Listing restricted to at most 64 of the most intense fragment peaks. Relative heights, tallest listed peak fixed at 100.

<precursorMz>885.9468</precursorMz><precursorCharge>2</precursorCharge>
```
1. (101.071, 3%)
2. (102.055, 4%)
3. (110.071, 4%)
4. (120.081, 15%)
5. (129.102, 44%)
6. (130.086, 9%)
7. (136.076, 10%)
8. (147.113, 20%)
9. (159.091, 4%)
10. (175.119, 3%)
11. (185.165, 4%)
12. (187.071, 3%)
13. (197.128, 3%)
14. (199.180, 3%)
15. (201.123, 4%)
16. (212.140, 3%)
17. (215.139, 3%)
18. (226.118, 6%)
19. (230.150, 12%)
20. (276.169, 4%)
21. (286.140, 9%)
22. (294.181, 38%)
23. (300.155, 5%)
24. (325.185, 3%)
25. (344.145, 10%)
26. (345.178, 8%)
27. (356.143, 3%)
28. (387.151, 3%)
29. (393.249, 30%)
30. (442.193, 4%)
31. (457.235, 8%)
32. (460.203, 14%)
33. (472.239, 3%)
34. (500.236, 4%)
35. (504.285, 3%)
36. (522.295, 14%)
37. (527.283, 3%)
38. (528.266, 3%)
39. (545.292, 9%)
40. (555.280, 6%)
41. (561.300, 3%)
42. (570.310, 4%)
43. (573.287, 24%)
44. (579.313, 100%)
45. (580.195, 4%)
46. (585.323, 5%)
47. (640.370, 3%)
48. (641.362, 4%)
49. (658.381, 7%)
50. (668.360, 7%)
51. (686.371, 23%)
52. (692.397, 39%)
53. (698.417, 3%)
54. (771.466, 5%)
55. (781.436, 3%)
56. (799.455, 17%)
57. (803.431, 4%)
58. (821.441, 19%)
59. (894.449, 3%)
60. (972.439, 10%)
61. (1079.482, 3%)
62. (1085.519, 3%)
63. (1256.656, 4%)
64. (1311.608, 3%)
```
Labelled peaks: 147.113 (y1), 294.181 (y2), 393.249 (y3), 522.295 (y4), 579.313 (y5), 692.397 (y6), 821.441 (y7), 972.439 (y8), 1085.519 (y9), 230.150 (b2), 345.178 (b3), 460.203 (b4), 573.287 (b5), 686.371 (b6), 799.455 (b7), 1079.482 (b9), 129.102 (y1-18), 130.086 (y1-17), 276.169 (y2-18), 504.285 (y4-18), 561.300 (y5-18), 803.431 (y7-18), 212.140 (b2-18), 442.193 (b4-18), 555.280 (b5-18), 668.360 (b6-18), 545.292 (a5), 658.381 (a6), 771.466 (a7), 187.071 (int(GE)), 286.140 (int(GEV)), 300.155 (int(EIG)), 344.145 (int(DDI)), 472.239 (int(KDDI)), 102.055 (imm. E), 120.081 (imm. F)
Candidates, best first:
* TKDDIIIC(triox)EIGEVFK: 90%
Modifications: trioxidation on C8
Elemental formula: C77H127N17O28S
Monoisotopic mass: 1769.8757 Da
Error: +1.9 ppm
Explained intensity: 83%
Backbone bonds with an ion: 13 of 14
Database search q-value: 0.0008
Source protein: Sorting and assembly machinery component 50 homolog (Samm50, Q8BGH2)
Residues: 58-72
Protein's organism: Mus musculus
Order not fixed by the main ion series: T1-K2

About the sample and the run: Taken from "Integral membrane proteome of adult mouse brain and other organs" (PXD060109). Derived from Mus musculus. Sample details: genotype: wild type; material: bladder; extract: integral membrane fraction (carbonate-extracted); time: adult. Protease: trypsin.